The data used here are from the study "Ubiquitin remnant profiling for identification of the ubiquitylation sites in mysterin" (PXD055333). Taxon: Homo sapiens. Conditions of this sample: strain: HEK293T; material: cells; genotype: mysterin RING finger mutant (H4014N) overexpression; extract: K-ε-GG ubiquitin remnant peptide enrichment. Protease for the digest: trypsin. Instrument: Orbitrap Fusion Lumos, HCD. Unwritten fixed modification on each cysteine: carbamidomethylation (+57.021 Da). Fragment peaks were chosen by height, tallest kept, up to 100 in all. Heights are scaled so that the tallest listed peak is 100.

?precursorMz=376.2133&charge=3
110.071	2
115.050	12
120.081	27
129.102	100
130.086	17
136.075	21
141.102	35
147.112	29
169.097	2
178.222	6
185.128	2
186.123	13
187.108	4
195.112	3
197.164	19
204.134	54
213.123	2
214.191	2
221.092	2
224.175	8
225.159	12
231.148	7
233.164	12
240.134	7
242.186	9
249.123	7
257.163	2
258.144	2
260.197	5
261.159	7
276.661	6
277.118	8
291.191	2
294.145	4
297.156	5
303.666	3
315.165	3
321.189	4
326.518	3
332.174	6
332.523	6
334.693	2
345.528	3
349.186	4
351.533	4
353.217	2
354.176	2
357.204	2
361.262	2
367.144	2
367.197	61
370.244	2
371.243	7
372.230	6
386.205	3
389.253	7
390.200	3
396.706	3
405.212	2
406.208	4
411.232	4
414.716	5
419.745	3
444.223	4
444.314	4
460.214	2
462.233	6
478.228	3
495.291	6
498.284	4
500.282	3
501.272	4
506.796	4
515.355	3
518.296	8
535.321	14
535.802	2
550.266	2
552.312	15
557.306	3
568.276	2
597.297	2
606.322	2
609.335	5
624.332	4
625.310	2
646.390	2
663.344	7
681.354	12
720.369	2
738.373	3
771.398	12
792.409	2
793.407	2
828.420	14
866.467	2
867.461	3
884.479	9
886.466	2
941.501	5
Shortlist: {"KLFEK(+114.04)YGK": "confident"}
Elemental formula: C53H83N13O14 | Calculated monoisotopic mass: 1125.6182 Da | Precursor error: -0.2 ppm | Bonds covered: 6 of 7 | Source protein: Non-POU domain-containing octamer-binding protein (NONO, Q15233) | Position in protein: 92-99 | Species: Homo sapiens | Residues whose order the peaks leave open: K1-L2
Assigned peaks:
y1: 147.112
y2: 204.134
y3: 367.197
y4: 609.335
y5: 738.373
b2: 242.186
b3: 389.253
b4: 518.296
y1-H2O: 129.102
y1-NH3: 130.086
y2-NH3: 187.108
y3-H2O: 349.186
y5-H2O: 720.369
b2-H2O: 224.175
b2-NH3: 225.159
b3-H2O: 371.243
b3-NH3: 372.230
b3-H2O++: 186.123
b4-H2O: 500.282
b4-NH3: 501.272
a2: 214.191
a3: 361.262
int(LFE): 390.200
Imm-F: 120.081
Imm-Y: 136.075